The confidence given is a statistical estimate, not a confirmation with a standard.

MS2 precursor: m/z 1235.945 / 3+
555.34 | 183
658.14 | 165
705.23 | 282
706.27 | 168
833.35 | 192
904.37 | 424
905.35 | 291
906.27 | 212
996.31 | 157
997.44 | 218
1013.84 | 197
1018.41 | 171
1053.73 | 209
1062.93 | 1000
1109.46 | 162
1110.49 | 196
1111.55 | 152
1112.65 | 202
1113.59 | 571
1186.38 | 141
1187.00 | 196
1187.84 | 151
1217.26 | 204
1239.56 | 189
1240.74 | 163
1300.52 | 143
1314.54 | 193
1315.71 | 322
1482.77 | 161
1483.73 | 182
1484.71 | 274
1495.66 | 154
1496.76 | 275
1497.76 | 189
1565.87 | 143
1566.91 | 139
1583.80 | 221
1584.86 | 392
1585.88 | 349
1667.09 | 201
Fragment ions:
555.34 → b3 or b9^2
705.23 → y5
706.27 → y5 M+1
833.35 → y6
904.37 → y7
996.31 → b8
1013.84 → y17^2
1109.46 → b9
1112.65 → y19^2
1186.38 → y20^2
1300.52 → b22-18^2
1314.54 → y11
1482.77 → b12
1495.66 → y12
1496.76 → y13-98
1497.76 → y13-98 M+1
1583.80 → b13 or y14-98
What it could be:
1. [+229.1629]-PVEPAASDLEPFTPTDQSVT[+79.9663]PEAIAQGGQSK[+229.1629] (50%)
2. [+229.1629]-PVEPAASDLEPFTPTDQS[+79.9663]VTPEAIAQGGQSK[+229.1629] (25%)
3. [+229.1629]-PVEPAASDLEPFT[+79.9663]PTDQSVTPEAIAQGGQSK[+229.1629] (10%)
4. [+229.1629]-PVEPAASDLEPFTPT[+79.9663]DQSVTPEAIAQGGQSK[+229.1629] (10%)
Measured neutral mass: 3704.813 Da

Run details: organism=Homo sapiens. Sample conditions: strain: HEK293T; material: cells; extract: phosphopeptide enrichment (Fe-NTA); fraction: 5. Enzyme used for proteolysis: trypsin. Peptides were fragmented with CID and the spectra were recorded on Orbitrap Fusion Lumos. The fragment scans are low resolution (about ±0.5 m/z).